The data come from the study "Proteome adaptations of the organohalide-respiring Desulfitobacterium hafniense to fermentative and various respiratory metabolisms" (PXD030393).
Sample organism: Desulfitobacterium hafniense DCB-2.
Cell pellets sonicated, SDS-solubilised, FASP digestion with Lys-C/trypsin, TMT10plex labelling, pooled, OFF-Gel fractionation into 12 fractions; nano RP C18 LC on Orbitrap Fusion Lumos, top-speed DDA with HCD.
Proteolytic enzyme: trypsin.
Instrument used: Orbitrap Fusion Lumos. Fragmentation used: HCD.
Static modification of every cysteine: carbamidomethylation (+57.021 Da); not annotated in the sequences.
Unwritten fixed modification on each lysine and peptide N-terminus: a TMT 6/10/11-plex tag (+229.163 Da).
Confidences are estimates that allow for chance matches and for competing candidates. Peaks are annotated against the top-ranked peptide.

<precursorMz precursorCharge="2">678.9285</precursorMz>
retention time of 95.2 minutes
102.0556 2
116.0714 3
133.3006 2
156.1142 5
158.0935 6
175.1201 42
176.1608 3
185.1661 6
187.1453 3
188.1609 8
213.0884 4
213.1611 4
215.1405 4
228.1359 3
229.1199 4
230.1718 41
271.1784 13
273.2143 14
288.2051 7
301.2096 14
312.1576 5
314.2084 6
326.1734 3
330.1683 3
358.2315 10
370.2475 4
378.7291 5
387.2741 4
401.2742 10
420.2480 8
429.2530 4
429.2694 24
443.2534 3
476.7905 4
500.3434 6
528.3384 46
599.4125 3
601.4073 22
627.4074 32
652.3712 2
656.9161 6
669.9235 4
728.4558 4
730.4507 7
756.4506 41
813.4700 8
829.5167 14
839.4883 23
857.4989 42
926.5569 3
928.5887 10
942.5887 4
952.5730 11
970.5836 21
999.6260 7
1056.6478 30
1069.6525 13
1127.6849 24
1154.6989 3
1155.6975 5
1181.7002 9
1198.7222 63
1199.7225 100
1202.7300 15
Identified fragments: 175.12 -> y1, 288.21 -> y2, 387.27 -> y3, 601.41 -> y5, 730.45 -> y6, 829.52 -> y7, 928.59 -> y8, 999.63 -> y9, 1056.65 -> y10, 301.21 -> b1, 358.23 -> b2, 429.27 -> b3, 528.34 -> b4, 627.41 -> b5, 756.45 -> b6, 857.50 -> b7, 970.58 -> b8, 1069.65 -> b9, 158.09 -> y1-NH3, 271.18 -> y2-NH3, 370.25 -> y3-NH3, 839.49 -> b7-H2O, 952.57 -> b8-H2O, 273.21 -> a1, 401.27 -> a3, 500.34 -> a4, 599.41 -> a5, 728.46 -> a6, 942.59 -> a8, 669.92 -> precursor-H2O 2+, 185.17 -> internal LV-CO, 187.15 -> internal TL-CO, 213.16 -> internal LV, 215.14 -> internal TL, 228.14 -> internal GAV, 229.12 -> internal VE, 312.16 -> internal VET-H2O, 314.21 -> internal TLV, 330.17 -> internal VET, 443.25 -> internal VETL, 102.06 -> imm(E), 230.17 -> intact tag
Proposed peptide: AGAVVETLVIR (prob. 99%)
Molecular formula: C58[13C]4H110N15[15N]O17 | Calculated monoisotopic mass: 1355.8339 Da | Precursor mass error: +6.3 ppm | Intensity explained: 67% | Bonds covered: 10 of 10 | From protein: Phosphoribosylformylglycinamidine synthase (Dhaf_1471, B8FNZ8) | Species: Desulfitobacterium hafniense | Stretches of unproven order: none